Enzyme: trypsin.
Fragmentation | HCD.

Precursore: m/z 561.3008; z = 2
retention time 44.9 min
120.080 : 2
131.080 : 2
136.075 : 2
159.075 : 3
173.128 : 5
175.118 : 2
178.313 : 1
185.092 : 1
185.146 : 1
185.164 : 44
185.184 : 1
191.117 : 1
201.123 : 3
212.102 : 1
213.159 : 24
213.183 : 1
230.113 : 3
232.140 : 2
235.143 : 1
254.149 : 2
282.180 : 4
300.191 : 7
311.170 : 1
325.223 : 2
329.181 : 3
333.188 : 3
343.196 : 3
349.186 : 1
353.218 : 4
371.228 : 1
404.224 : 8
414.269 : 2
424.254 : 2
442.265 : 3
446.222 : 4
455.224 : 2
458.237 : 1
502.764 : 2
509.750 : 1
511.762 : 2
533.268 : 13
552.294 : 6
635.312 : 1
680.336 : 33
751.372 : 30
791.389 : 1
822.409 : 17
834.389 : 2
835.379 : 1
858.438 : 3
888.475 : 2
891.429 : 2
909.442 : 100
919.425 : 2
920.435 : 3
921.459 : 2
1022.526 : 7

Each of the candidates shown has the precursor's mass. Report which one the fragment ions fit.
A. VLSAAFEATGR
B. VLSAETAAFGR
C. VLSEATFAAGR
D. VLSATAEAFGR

Answer: A, VLSAAFEATGR. b and y ions matched in the spectrum: 16 for A, 11 for B, 9 for C and 11 for D.

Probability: 0.99
Fragment assignments:
- imm. F, 120.08
- int SA-CO, 131.08
- int SA, 159.08
- int LS-CO, 173.13
- y1, 175.12
- a2, 185.16
- int LS, 201.12
- int SAA-H2O, 212.10
- b2, 213.16
- int SAA, 230.11
- y2, 232.14
- b3-H2O, 282.18
- b3, 300.19
- y3, 333.19
- int LSAA, 343.20
- b4-H2O, 353.22
- b4, 371.23
- y4, 404.22
- a5, 414.27
- b5-H2O, 424.25
- b5, 442.27
- y9-H2O²⁺, 446.22
- y9²⁺, 455.22
- y10-H2O²⁺, 502.76
- y10²⁺, 511.76
- y5, 533.27
- p-H2O²⁺, 552.29
- y6, 680.34
- y7, 751.37
- y8, 822.41
- y9-H2O, 891.43
- y9, 909.44
- y10, 1022.53